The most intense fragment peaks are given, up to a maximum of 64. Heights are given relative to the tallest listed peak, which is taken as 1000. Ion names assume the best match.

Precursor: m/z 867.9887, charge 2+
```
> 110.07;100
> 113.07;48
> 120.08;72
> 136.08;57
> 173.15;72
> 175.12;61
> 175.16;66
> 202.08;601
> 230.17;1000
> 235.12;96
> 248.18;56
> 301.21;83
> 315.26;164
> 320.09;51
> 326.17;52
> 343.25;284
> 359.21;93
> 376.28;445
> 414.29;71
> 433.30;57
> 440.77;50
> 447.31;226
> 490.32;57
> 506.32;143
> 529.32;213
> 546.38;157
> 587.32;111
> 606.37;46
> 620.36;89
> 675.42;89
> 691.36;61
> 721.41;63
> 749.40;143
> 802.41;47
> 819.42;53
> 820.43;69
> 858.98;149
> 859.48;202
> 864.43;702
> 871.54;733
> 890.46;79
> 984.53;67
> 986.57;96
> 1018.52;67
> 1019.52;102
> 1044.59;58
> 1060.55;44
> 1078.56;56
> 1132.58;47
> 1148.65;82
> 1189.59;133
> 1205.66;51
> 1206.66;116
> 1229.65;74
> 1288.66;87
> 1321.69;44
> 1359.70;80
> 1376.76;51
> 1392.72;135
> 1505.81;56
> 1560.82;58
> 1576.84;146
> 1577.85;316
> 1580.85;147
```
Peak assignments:
376.28,y1 +K(tmt)
447.31,y2 +A
546.38,y3 +V
675.42,y4 +E
871.54,y6 +PV
986.57,y7 +D
1229.65,y9 +NE
1392.72,y10 +Y
343.25,b1 +(tmt)-I
506.32,b2 +Y
620.36,b3 +N
749.40,b4 +E
864.43,b5 +D
1060.55,b7 +PV
1189.59,b8 +E
1288.66,b9 +V
1359.70,b10 +A
315.26,a1
721.41,a4
858.98,p-18^2
859.48,p-17^2
326.17,internal-PVE
136.08,Imm-Y
230.17,tag ion
Suggested sequence: (tmt)-IYNEDPVEVAK(tmt) (0.99)
Elemental formula: C73[13C]8H129N15[15N]2O24
Mass error: +1.3 ppm
Matched intensity: 59%
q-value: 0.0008
Protein: 1-(5-phosphoribosyl)-5-[(5-phosphoribosylamino)methylideneamino] imidazole-4-carboxamide isomerase (hisA, A0A411DTQ0)
Location: 27-37
Observed mass: 1733.963 Da

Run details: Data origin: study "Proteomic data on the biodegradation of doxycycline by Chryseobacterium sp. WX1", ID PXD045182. Species of origin: Chryseobacterium sp. P567. Sample conditions: strain: WX1; material: cells; time: 24 h; medium: doxycycline degradation medium. The protease here was trypsin. The mass spectrometer used was Orbitrap Exploris 480, with HCD as the fragmentation method.